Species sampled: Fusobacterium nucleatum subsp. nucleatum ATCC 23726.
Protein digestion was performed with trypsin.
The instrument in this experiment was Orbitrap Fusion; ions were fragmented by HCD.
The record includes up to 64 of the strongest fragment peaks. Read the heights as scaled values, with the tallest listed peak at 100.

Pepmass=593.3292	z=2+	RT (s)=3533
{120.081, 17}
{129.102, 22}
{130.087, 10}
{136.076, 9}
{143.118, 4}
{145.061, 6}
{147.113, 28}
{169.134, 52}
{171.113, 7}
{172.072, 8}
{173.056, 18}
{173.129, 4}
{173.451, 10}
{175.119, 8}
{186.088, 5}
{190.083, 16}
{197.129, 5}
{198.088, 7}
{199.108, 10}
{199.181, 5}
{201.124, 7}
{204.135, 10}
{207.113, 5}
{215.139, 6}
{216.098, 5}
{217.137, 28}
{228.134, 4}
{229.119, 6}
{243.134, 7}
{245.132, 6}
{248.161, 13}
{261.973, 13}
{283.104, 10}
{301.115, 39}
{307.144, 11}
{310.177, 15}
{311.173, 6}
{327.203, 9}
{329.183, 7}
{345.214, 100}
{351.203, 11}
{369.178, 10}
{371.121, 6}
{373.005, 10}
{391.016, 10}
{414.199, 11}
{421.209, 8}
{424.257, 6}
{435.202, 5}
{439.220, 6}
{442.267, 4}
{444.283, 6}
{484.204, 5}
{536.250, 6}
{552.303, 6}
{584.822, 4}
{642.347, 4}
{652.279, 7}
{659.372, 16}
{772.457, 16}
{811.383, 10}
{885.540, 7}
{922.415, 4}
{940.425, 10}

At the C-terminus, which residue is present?
Lysine, K.

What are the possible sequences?
DGQLINTVPTK
Estimated probability: 99%

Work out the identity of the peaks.
mz,ion
129.102,y1-H2O
130.087,y1-NH3
145.061,a2
147.113,y1
169.134,int(VP-CO)
171.113,int(PT-CO)
173.056,b2
173.129,int(TV-CO)
186.088,int(GQ)
197.129,int(VP)
198.088,int(NT-H2O)
199.108,int(PT)
201.124,int(TV)
216.098,int(NT)
228.134,int(IN)
248.161,y2
283.104,b3-H2O
301.115,b3
311.173,int(INT-H2O)
327.203,y3-H2O
329.183,int(INT)
345.214,y3
414.199,b4
442.267,int(LINT)
444.283,y4
642.347,y6-NH3
659.372,y6
772.457,y7
885.540,y8
Probably co-isolated: LMEGSDLEYK, 2+, precursor 592.78. Ions: b2 245.132, y2 310.177, y3 439.220, y4 552.303, y7 811.383, y8 940.425